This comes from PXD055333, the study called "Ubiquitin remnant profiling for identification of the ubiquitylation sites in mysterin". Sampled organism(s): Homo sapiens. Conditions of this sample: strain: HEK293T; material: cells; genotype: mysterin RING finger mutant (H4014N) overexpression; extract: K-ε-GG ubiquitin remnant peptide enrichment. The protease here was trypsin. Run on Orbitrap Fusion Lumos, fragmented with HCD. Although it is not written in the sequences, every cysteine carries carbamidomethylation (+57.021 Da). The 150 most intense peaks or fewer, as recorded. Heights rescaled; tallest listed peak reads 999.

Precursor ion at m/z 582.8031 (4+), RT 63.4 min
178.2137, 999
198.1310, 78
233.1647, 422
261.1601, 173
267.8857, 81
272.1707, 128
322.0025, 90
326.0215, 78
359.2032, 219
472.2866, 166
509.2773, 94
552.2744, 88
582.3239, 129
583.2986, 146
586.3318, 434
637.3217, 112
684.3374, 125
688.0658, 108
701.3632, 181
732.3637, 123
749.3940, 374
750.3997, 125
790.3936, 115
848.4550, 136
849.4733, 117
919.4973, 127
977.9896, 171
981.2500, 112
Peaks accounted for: 272.1707 is y2 +PR | 359.2032 is y3 +S | 472.2866 is y4 +L | 586.3318 is y5 +N | 749.3940 is y6 +Y | 848.4550 is y7 +V | 919.4973 is y8 +A | 977.9896 is y16++ | 261.1601 is b2 +LF | 790.3936 is b13++ | 732.3637 is y6-NH3 | 233.1647 is a2 | 750.3997 is y6 13C
First choice: LFLDSK(gg)HPGHYAVYNLSPR - 0.99
Molecular formula: C107H158N30O29
Mass error: +0.9 ppm
Matched intensity: 52%
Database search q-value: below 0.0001
Measured neutral mass: 2327.183 Da